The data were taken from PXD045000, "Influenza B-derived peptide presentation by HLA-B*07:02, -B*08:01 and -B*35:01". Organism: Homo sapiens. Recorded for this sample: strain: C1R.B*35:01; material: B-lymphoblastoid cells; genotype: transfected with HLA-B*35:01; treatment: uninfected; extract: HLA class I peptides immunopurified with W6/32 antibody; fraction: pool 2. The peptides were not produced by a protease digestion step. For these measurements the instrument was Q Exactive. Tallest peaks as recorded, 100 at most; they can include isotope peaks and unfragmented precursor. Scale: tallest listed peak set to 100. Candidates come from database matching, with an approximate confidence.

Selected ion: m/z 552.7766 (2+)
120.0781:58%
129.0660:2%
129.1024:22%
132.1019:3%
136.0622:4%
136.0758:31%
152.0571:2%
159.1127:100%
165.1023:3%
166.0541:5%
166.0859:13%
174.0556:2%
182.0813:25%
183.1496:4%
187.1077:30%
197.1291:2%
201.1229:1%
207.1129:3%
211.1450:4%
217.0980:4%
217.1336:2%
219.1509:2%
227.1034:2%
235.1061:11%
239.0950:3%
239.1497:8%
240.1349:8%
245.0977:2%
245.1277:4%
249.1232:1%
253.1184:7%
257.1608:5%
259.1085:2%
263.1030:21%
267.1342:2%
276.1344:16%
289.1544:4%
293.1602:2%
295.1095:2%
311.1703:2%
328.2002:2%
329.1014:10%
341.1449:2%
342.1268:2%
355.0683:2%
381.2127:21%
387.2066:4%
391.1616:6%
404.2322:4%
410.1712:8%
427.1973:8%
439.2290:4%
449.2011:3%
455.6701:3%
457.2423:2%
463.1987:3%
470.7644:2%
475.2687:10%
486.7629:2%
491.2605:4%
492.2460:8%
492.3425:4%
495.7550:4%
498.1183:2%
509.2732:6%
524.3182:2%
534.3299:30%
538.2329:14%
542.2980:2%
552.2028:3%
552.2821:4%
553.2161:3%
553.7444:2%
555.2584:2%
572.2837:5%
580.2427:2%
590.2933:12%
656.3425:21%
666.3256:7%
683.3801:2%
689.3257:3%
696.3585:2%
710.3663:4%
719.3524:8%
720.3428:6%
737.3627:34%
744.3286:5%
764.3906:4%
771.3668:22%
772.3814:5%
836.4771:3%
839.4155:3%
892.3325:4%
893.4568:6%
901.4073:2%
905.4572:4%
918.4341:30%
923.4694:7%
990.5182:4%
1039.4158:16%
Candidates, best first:
#1 SVFDFQKAY | 0.99
Mods: none
Mass error: +8.9 ppm
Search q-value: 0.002
Neutral mass: 1103.539 Da
Residues whose order the peaks leave open: S1-V2
Peak assignments: 136.0758 = imm Y | 159.1127 = a2+ | 182.0813 = y1+ | 187.1077 = b2+ | 235.1061 = y2-H2O+ | 253.1184 = y2+ | 257.1608 = internal QK | 263.1030 = internal FD | 276.1344 = internal FQ | 328.2002 = internal QKA | 381.2127 = y3+ | 391.1616 = internal DFQ | 404.2322 = internal FQK | 410.1712 = internal FDF | 449.2011 = b4+ | 475.2687 = internal FQKA | 491.2605 = y4-H2O+ | 492.2460 = y4-NH3+ | 509.2732 = y4+ | 538.2329 = internal FDFQ | 656.3425 = y5+ | 771.3668 = y6+ | 901.4073 = y7-NH3+ | 905.4572 = b8-H2O+ | 918.4341 = y7+ | 923.4694 = b8+